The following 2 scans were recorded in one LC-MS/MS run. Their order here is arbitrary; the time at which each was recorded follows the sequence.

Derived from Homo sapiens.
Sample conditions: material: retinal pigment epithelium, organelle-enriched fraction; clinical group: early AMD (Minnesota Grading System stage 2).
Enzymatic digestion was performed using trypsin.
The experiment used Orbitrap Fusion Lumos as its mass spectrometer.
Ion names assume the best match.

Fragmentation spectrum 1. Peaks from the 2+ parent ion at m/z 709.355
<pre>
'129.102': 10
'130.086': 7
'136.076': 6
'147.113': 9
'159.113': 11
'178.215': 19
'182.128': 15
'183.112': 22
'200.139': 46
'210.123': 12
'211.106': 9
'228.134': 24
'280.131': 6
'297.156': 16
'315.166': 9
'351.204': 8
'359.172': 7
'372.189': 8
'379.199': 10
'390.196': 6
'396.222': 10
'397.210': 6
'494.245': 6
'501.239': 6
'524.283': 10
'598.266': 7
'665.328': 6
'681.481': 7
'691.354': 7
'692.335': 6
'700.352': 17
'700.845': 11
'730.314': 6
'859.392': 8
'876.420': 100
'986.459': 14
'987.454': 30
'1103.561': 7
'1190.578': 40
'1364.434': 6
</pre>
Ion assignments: 147.113 [y1 +K]; 390.196 [y3 +QD]; 665.328 [y5 +FQ]; 876.420 [y7 +PN]; 1190.578 [y10 +SVQ]; 228.134 [b2 +QV]; 315.166 [b3 +S]; 129.102 [y1-18]; 130.086 [y1-17]; 372.189 [y3-18]; 859.392 [y7-17]; 986.459 [y8-18]; 987.454 [y8-17]; 210.123 [b2-18]; 211.106 [b2-17]; 297.156 [b3-18]; 396.222 [b4-18]; 397.210 [b4-17]; 524.283 [b5-18]; 200.139 [a2]; 700.352 [prec-18^2]; 700.845 [prec-17^2]; 359.172 [int PNF]; 730.314 [int PNFQQD]
Peptide call: QVSVQPNFQQDK 99%
Recorded at 37.1 min

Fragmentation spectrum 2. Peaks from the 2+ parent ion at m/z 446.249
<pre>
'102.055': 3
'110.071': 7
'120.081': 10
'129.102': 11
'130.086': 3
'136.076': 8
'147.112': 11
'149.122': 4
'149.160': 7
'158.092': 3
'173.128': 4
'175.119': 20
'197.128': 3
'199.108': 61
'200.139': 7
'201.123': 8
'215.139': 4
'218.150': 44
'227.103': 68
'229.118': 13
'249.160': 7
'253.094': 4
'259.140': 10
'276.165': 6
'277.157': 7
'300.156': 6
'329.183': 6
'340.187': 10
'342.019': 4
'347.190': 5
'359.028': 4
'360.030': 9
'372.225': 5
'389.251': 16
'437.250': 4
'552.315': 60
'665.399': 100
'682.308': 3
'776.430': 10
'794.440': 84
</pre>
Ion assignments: 175.119 [y1 +R]; 276.165 [y2 +T]; 389.251 [y3 +L]; 552.315 [y4 +Y]; 665.399 [y5 +I]; 794.440 [y6 +E]; 227.103 [b2 +PE]; 340.187 [b3 +I]; 158.092 [y1-17]; 259.140 [y2-17]; 372.225 [y3-17]; 776.430 [y6-18]; 199.108 [a2]; 437.250 [prec-18^2]; 197.128 [int LT-18]; 215.139 [int LT]; 249.160 [int IY-28]; 277.157 [int IY]; 102.055 [imm E]; 136.076 [imm Y]
Peptide call: PEIYLTR 99%
Recorded at 74.9 min